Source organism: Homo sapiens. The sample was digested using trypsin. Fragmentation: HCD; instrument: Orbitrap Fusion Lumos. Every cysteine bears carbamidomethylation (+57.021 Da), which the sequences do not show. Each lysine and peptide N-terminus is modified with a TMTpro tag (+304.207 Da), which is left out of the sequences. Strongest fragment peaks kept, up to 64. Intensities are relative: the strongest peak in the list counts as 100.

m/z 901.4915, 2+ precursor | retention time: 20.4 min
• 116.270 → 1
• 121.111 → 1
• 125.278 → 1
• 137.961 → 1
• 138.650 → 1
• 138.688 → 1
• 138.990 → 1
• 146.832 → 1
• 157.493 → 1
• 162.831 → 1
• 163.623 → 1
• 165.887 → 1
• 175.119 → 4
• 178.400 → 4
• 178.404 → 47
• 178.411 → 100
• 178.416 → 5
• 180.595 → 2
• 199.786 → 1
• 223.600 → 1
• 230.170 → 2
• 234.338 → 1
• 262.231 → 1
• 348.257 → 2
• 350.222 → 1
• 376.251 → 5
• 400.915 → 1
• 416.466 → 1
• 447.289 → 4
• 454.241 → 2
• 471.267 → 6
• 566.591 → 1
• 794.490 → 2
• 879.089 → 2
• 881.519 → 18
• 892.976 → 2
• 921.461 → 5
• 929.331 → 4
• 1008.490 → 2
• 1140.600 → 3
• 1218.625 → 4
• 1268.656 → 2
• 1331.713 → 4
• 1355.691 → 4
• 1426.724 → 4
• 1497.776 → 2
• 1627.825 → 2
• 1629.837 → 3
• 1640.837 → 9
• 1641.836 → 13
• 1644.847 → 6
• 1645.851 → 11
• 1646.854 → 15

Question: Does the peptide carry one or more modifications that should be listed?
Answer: No, nothing to report.

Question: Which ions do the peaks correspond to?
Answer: 175.119 (y1) | 348.257 (a1) | 376.251 (b1) | 447.289 (b2) | 454.241 (y4-NH3) | 471.267 (y4) | 794.490 (y7) | 881.519 (y8) | 892.976 (p-NH3^2+) | 921.461 (b7) | 1008.490 (b8) | 1140.600 (y11) | 1218.625 (b10) | 1268.656 (y12) | 1331.713 (b11) | 1355.691 (y13) | 1426.724 (y14)

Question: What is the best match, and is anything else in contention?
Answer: AASQGSDSPLLPAQR, probability 99%

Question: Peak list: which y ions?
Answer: y1, y4, y7, y8, y11, y12, y13 and y14.

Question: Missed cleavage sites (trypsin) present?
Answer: There are none.

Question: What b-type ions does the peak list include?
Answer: b1, b2, b7, b8, b10 and b11.